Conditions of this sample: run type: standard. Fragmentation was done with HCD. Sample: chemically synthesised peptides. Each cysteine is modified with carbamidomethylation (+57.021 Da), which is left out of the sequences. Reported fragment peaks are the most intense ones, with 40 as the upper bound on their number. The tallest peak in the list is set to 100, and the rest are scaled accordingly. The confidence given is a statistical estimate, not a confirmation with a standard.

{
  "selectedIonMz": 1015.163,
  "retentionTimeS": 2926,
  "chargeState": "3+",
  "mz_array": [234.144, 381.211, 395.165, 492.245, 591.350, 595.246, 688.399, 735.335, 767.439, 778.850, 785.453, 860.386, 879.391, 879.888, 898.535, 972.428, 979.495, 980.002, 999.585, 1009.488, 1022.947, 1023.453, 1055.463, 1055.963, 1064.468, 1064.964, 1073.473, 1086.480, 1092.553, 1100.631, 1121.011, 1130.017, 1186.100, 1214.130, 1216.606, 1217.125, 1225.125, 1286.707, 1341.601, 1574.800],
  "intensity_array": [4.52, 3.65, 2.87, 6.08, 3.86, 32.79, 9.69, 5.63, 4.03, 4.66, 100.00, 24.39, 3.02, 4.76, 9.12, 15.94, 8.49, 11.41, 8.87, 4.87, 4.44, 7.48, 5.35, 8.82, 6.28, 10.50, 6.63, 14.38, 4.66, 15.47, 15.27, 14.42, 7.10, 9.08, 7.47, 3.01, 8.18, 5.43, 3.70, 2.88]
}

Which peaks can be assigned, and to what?
m/z 785.453: y7
m/z 595.246: b6
m/z 860.386: b9
m/z 972.428: b20++
m/z 1100.631: y10
m/z 1121.011: b23-H2O++
m/z 1130.017: b23++
m/z 1086.480: b11
m/z 980.002: y19++ isotope
m/z 1064.964: b22-NH3++
m/z 688.399: y6
m/z 898.535: y8
m/z 999.585: y9
m/z 979.495: y19++
m/z 1225.125: y24++
m/z 1023.453: b21++ isotope
m/z 1216.606: y24-NH3++
m/z 1073.473: b22++
m/z 1064.468: b22-H2O++
m/z 492.245: PPAPE internal
m/z 735.335: b16++
m/z 1286.707: y11
m/z 1009.488: precursor-NH3+++
m/z 879.888: b19++ isotope
m/z 778.850: b17++
m/z 1092.553: y21++
m/z 234.144: y2
m/z 1022.947: b21++
m/z 767.439: y7-H2O
m/z 591.350: y5
m/z 1341.601: b14
m/z 381.211: y3
m/z 879.391: b19++
m/z 1574.800: y14
m/z 395.165: b4

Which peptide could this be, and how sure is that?
AEHGAEPPAPEPSAGASSNWTTLPPPLFSK
Posterior probability: 99%
Other contenders: none

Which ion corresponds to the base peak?
The annotation at m/z 785.453 is y7, which stands for the last 7 residues (PPPLFSK), charge 1+.